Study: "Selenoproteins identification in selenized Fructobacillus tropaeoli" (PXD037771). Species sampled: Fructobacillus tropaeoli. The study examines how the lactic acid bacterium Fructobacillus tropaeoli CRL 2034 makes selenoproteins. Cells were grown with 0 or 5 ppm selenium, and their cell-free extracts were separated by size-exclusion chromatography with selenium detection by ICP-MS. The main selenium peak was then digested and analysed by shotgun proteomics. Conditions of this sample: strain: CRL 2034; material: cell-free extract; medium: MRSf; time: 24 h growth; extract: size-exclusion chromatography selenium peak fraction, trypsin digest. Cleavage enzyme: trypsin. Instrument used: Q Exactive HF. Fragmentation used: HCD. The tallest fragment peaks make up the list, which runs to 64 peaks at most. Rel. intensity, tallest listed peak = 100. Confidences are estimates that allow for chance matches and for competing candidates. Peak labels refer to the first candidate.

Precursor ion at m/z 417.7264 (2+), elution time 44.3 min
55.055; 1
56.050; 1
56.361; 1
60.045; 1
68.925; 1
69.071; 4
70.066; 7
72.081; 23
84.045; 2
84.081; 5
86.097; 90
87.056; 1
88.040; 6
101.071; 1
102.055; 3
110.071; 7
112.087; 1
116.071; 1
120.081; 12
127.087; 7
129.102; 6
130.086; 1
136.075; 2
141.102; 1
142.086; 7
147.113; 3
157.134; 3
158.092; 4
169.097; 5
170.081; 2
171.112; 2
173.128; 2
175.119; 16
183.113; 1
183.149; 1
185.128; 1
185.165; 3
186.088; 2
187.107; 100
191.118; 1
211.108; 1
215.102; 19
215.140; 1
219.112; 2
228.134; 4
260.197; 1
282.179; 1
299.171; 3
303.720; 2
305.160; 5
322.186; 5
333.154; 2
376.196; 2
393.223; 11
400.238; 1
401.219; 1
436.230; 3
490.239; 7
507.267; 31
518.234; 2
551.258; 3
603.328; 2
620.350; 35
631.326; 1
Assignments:
72.081  Imm-V
86.097  Imm-L/I
87.056  Imm-N
88.040  a(1)
112.087  Imm-R-NH3
120.081  Imm-F
158.092  y(1)-NH3
175.119  y(1)
186.088  int. NA
187.107  a(2)
191.118  int. AF-CO
215.102  b(2)
219.112  int. AF
228.134  int. IN
299.171  int. INA
305.160  y(2)-NH3
322.186  y(2)
333.154  int. NAF
376.196  y(3)-NH3
393.223  y(3)
490.239  y(4)-NH3
507.267  y(4)
603.328  y(5)-NH3
620.350  y(5)
Suggested sequence: DVINAFR (99%)
Chemical formula: C37H59N11O11
Theoretical neutral mass: 833.4396 Da
Intensity explained: 79%
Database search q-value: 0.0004
Protein match: DNA polymerase III PolC-type (polC, A0ABM9MRV6)
Position in protein: 486-492
Precursor neutral mass: 833.438 Da
Residues the ladder does not order: D1-V2